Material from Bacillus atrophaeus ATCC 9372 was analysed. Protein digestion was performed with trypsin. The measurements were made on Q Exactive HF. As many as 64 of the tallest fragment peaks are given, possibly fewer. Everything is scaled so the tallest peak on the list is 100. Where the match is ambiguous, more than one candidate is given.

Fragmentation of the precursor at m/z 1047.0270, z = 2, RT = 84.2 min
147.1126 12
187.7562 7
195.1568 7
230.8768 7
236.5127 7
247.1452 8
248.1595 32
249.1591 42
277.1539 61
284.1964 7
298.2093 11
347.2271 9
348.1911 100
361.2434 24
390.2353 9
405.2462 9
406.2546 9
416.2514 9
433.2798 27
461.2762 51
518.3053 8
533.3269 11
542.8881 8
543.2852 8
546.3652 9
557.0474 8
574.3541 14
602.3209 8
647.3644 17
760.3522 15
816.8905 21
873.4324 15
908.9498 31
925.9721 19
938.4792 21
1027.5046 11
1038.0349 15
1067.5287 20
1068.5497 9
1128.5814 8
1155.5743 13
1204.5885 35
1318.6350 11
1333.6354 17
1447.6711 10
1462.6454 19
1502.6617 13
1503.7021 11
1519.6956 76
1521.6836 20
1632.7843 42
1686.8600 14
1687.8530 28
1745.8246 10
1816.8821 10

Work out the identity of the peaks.
y1 147.1126 | y2 248.1595 | a2 249.1591 | b2 277.1539 | int(LLG) 284.1964 | int(IAL) 298.2093 | b3 348.1911 | y3 361.2434 | a4 433.2798 | b4 461.2762 | y5 533.3269 | a5 546.3652 | b5 574.3541 | y6 647.3644 | y13²⁺ 760.3522 | y14²⁺ 816.8905 | y15²⁺ 873.4324 | y16²⁺ 908.9498 | y8 938.4792 | prec-H2O²⁺ 1038.0349 | y9 1067.5287 | b10 1155.5743 | y10 1204.5885 | b11 1318.6350 | y11 1333.6354 | y13-NH3 1502.6617 | y13 1519.6956 | y14 1632.7843 | y16 1816.8821

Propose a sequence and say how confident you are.
YIALLGEEHEYQNATLTK (99%)

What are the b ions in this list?
b2, b3, b4, b5, b10 and b11.

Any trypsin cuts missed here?
None were missed.

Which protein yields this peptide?
Acylaminoacyl-peptidase (BATR1942_13940, A0ABM5M0R1), residues 252 to 269.

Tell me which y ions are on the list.
y1, y2, y3, y5, y6, y8, y9, y10, y11, y13, y14, y15 and y16.